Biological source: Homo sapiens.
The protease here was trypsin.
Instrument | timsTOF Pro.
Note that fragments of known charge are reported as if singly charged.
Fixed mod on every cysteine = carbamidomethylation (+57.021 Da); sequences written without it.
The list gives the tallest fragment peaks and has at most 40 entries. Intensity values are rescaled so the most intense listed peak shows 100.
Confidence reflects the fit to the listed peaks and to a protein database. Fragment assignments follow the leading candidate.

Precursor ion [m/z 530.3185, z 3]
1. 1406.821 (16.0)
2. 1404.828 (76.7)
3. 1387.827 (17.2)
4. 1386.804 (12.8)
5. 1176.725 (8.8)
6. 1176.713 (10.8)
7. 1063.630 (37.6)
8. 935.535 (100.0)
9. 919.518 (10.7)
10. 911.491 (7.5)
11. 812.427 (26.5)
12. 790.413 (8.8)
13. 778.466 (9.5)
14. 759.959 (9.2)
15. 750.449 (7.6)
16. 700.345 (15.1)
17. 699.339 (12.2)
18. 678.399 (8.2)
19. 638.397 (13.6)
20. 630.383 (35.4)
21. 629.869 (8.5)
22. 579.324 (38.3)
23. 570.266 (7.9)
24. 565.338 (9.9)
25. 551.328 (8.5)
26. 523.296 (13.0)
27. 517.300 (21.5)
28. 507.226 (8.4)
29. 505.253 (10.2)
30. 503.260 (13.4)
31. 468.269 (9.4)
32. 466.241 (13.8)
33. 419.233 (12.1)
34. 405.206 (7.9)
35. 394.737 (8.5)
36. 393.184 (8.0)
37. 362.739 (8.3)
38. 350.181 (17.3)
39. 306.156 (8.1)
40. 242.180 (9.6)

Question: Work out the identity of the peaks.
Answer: 517.300 [y4+], 630.383 [y5+ +I], 935.535 [y8+ +PAH], 468.269 [y8++], 1063.630 [y9+ +K], 1176.713 [y10+ +I], 638.397 [y11++ +V], 1404.828 [y12+ +E], 1386.804 [y12-H2O+], 750.449 [y13-H2O++], 306.156 [int. PAH]

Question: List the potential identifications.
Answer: ALEVIKPAHILQEK (99%)

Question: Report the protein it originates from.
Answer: Eukaryotic translation initiation factor 3 subunit A (EIF3A, Q14152), residues 533 to 546.

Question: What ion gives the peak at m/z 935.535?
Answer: mz=935.535; ion=y8+; description=the last 8 residues (PAHILQEK), charge 1+

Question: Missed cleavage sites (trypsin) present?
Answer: No missed sites.

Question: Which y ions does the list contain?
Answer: y4, y5, y8, y9, y10, y11 and y12.